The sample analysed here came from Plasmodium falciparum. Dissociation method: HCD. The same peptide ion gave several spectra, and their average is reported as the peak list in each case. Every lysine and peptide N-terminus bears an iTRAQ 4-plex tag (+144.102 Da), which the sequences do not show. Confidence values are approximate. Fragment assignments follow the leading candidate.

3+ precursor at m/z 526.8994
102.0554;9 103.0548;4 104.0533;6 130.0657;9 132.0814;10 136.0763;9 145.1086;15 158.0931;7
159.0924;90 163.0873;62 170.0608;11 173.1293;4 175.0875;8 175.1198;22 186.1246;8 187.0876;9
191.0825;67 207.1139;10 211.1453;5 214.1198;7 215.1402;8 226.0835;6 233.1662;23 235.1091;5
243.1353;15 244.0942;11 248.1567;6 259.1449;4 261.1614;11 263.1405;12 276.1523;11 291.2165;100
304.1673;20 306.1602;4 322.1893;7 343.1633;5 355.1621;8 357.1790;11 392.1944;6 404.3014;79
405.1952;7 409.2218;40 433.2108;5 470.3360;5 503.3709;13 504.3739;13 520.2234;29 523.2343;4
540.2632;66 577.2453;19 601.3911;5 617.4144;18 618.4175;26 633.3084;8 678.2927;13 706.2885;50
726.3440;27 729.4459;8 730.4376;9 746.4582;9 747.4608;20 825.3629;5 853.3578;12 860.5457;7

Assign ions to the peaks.
imm E (102.0554) | imm M (104.0533) | intact tag (145.1086) | y1-NH3 (158.0931) | imm W (159.0924) | y1 (175.1198) | a1 (248.1567) | b1 (276.1523) | y2 (322.1893) | y5-NH3++ (355.1621) | y3-NH3 (392.1944) | b2 (405.1952) | y3 (409.2218) | b3 (520.2234) | y4-NH3 (523.2343) | y4 (540.2632) | b4 (577.2453) | a5 (678.2927) | b5 (706.2885) | y5 (726.3440) | a6 (825.3629) | b6 (853.3578)

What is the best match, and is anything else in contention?
MEDGEFWMSFR (very strong)

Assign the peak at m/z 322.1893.
What appears at m/z 322.1893 is y2, namely the last 2 residues (FR), charge 1+.

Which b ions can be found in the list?
b1, b2, b3, b4, b5 and b6.

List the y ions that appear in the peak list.
y1, y2, y3, y4 and y5.